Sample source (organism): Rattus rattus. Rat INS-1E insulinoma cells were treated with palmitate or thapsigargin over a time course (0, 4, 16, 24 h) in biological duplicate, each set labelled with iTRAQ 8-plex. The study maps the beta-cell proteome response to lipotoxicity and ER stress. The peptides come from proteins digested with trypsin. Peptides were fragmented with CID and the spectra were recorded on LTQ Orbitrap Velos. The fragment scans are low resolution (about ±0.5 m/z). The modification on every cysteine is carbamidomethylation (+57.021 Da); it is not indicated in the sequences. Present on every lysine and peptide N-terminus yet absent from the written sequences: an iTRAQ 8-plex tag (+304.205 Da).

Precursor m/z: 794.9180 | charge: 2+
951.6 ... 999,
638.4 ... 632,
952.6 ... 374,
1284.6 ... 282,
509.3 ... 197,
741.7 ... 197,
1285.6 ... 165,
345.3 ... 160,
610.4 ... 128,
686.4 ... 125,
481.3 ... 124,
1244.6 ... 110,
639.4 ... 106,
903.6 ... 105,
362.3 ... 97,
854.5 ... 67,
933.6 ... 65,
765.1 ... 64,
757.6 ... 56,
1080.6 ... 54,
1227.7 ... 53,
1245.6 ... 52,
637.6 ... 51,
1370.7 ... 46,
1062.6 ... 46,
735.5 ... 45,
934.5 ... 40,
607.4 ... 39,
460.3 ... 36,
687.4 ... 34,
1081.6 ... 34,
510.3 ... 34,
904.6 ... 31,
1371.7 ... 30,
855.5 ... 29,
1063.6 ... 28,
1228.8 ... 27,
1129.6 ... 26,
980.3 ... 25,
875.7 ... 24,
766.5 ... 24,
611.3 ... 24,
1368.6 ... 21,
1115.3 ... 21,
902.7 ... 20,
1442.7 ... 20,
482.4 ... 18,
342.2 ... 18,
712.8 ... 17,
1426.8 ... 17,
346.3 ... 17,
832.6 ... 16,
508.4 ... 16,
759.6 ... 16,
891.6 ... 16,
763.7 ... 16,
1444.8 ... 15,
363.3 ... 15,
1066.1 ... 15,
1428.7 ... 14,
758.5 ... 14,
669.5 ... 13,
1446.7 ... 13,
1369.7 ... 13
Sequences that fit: {"GFEPPAPEDLGR": "99%"}
Theoretical neutral mass: 1587.8200 Da; Share of listed intensity explained: 74%; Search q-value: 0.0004; Residues the ladder does not order: P7-E8, L10-R12
Fragment ions: y9 = 951.6, b3 = 638.4, y9 isotope = 952.6, b2 = 509.3, y3 = 345.3, a3 = 610.4, y6 = 686.4, a2 = 481.3, b9 = 1244.6, b3 isotope = 639.4, b6 = 903.6, b1 = 362.3, y8 = 854.5, y9-H2O = 933.6, y7 = 757.6, y10 = 1080.6, y11 = 1227.7, b9 isotope = 1245.6, y10-H2O = 1062.6, b4 = 735.5, y4 = 460.3, y6 isotope = 687.4, y10 isotope = 1081.6, b2 isotope = 510.3, b6 isotope = 904.6, y8 isotope = 855.5, y11 isotope = 1228.8, b8 = 1129.6, b5 = 832.6, b1 isotope = 363.3, y7 isotope = 758.5